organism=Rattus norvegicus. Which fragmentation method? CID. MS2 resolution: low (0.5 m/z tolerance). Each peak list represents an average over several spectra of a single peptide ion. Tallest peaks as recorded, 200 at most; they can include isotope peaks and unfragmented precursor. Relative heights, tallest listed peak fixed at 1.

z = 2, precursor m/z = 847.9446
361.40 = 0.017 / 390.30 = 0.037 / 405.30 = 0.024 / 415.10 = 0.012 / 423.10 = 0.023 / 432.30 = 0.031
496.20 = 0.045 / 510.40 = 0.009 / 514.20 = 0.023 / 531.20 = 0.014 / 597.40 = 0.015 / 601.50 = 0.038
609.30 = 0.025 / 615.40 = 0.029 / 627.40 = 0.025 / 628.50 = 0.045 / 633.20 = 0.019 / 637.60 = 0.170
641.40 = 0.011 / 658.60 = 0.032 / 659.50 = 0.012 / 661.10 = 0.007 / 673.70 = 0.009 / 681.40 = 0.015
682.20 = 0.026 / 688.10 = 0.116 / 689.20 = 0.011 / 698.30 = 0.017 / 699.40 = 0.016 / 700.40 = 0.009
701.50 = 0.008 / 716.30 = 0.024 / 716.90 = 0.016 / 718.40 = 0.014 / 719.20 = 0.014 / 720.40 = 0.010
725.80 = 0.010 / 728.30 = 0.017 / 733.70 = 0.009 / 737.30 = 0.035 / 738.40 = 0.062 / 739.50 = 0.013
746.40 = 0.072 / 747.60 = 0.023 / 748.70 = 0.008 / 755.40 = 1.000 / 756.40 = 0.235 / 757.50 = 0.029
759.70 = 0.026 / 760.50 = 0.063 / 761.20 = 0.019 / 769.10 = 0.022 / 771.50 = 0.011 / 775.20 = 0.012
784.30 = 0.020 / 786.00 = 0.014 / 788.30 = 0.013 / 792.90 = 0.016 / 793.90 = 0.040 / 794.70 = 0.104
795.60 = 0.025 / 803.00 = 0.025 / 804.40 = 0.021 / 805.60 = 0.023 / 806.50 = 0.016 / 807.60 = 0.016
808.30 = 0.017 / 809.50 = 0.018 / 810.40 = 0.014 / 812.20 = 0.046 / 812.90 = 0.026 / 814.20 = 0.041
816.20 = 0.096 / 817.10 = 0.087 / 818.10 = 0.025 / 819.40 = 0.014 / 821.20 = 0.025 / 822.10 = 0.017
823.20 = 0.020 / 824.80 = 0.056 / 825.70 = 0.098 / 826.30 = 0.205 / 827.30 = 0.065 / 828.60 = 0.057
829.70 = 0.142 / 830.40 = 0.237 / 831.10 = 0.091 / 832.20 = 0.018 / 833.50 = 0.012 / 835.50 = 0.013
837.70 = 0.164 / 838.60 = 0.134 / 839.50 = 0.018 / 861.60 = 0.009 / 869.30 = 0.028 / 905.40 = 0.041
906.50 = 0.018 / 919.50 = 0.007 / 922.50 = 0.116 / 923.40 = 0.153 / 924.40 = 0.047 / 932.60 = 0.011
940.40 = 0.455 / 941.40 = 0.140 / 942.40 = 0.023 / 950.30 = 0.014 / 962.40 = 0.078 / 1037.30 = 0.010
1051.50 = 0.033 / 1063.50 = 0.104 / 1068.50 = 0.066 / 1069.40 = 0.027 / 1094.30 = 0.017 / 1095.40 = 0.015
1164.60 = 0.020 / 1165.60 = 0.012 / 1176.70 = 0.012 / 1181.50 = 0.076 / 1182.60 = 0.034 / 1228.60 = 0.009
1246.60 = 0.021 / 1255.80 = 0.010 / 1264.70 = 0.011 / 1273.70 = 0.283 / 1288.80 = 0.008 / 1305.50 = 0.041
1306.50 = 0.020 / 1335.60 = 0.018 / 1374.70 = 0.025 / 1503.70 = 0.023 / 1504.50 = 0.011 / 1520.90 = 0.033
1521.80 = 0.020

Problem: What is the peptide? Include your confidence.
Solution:
1) SVDLVLQNAPGPNSQR	high

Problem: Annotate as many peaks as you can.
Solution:
390.30	y3
826.30	y8
940.40	y9
1068.50	y10
1181.50	y11
804.40	y15++
514.20	b5
627.40	b6
869.30	b8
1305.50	b13
1520.90	b15
1051.50	y10-NH3
1164.60	y11-NH3
496.20	b5-H2O
609.30	b6-H2O
1374.70	b14-H2O
1503.70	b15-NH3
755.40	y7 or b7
922.50	b9-H2O or y9-H2O
923.40	b9-NH3 or y9-NH3
827.30	y8 isotope
941.40	y9 isotope
1069.40	y10 isotope
1165.60	y11-NH3 isotope
1182.60	y11 isotope
1306.50	b13 isotope
1504.50	b15-NH3 isotope
1521.80	b15 isotope

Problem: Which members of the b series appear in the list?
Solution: b5, b6, b8, b13 and b15.

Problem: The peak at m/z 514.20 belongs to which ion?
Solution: At m/z 514.20 the ion is b5, which denotes the first 5 residues (SVDLV), charge 1+.